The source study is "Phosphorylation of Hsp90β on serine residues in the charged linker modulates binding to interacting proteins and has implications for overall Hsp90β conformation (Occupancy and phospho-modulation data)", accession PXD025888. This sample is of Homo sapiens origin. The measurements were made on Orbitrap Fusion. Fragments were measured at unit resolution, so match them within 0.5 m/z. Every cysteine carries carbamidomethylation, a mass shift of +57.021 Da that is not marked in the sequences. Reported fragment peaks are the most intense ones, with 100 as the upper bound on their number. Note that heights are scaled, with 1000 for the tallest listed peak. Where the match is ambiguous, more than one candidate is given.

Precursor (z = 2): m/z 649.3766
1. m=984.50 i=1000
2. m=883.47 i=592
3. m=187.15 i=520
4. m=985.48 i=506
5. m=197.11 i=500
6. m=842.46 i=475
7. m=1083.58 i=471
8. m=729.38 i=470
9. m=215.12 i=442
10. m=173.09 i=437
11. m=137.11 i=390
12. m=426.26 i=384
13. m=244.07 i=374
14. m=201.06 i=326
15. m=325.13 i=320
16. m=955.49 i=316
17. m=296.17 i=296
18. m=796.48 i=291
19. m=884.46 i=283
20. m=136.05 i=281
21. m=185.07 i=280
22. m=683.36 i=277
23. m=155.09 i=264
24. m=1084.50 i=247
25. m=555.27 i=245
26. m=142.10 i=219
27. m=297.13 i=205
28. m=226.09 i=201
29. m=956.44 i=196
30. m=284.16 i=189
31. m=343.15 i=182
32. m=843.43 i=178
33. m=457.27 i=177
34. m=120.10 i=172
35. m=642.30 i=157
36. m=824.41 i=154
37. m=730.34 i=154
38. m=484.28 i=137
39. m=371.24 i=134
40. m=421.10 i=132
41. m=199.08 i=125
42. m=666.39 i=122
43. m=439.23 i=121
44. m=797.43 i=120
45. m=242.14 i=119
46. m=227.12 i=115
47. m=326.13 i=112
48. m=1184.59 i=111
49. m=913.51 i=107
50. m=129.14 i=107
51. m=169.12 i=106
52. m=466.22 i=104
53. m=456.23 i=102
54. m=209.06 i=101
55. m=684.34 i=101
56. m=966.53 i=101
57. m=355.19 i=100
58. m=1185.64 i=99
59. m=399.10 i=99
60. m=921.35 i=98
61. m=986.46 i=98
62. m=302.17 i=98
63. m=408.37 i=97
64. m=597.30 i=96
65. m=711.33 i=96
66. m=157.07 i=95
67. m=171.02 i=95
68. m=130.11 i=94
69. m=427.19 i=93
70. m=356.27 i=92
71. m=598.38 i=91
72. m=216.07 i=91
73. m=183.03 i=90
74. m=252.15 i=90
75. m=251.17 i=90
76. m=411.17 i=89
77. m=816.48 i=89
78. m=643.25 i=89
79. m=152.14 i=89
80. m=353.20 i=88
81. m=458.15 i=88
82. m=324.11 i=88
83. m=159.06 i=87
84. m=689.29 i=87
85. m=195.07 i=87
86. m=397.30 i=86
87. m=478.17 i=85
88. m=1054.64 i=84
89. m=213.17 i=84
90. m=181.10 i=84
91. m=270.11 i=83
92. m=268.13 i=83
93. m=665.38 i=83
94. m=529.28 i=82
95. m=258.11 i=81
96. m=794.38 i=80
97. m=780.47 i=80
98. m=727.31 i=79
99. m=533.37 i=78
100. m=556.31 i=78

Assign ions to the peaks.
y9 984.50; y8 883.47; a2 187.15; y9 M+1 985.48; b2-H2O 197.11; y10 1083.58; b2 215.12; y1-H2O 137.11; y4 426.26; y3 325.13; b9-H2O 955.49; b3-H2O 296.17; y7 796.48; y8 M+1 884.46; y6 683.36; y1 155.09; y10 M+1 1084.50; y5 555.27; b5-H2O 484.28; y7 M+1 797.43; y11 1184.59; y6 M+1 684.34; y9-H2O 966.53; y11 M+1 1185.64; b6-H2O 597.30; y4 M+1 427.19; y2-NH3 251.17; b4-H2O 397.30; y2 268.13; y6-H2O 665.38; y10-H2O 2+ 533.37; y5 M+1 556.31

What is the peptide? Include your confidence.
LTVTSLQETGLK[Label:13C(6)15N(2)]
P(correct): 0.99
Alternatives: none in contention

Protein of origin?
Filamin-C (FLNC, Q14315), residues 2411 to 2422.

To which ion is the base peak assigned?
Ion: y9. m/z: 984.50. Corresponds to the last 9 residues (TSLQETGLK), charge 1+.

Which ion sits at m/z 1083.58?
m/z 1083.58 represents y10, namely the last 10 residues (VTSLQETGLK), charge 1+.

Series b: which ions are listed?
b2.